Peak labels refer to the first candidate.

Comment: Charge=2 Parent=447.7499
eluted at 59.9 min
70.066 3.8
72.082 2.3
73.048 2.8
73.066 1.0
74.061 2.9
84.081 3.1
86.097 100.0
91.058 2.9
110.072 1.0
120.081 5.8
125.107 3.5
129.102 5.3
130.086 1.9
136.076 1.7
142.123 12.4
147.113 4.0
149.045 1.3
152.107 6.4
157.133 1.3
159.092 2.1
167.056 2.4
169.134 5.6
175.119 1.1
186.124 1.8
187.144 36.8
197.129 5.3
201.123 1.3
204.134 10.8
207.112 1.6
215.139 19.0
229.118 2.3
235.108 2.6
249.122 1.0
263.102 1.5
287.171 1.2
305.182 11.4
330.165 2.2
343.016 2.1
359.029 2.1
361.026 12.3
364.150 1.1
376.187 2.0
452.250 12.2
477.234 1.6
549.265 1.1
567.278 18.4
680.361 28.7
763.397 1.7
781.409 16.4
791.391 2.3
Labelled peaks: 147.11: y1; 204.13: y2; 305.18: y3; 452.25: y4; 567.28: y5; 680.36: y6; 781.41: y7; 215.14: b2; 129.10: y1-H2O; 130.09: y1-NH3; 186.12: y2-H2O; 287.17: y3-H2O; 549.27: y5-H2O; 763.40: y7-H2O; 197.13: b2-H2O; 187.14: a2; 201.12: internal-ID-CO; 229.12: internal-ID; 235.11: internal-DF-CO; 249.12: internal-FT; 263.10: internal-DF; 330.17: internal-TID; 364.15: internal-DFT; 376.19: internal-IDF; 477.23: internal-TIDF; 74.06: T immonium; 84.08: K-NH3 immonium; 86.10: L/I immonium; 120.08: F immonium
Call: LTIDFTGK
Conf.: confident
Molecular formula: C41H67N9O13; Calculated monoisotopic mass: 893.4858 Da; Share of listed intensity explained: 81%; Cleavages seen: 7 of 7; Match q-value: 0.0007; Measured neutral mass: 893.485 Da

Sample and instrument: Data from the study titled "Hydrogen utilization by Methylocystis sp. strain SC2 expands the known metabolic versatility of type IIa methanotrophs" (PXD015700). Source organism: Methylocystis hydrogenophila. Experimental condition: strain: SC2; material: cells. Digested with trypsin. The instrument used was Q Exactive.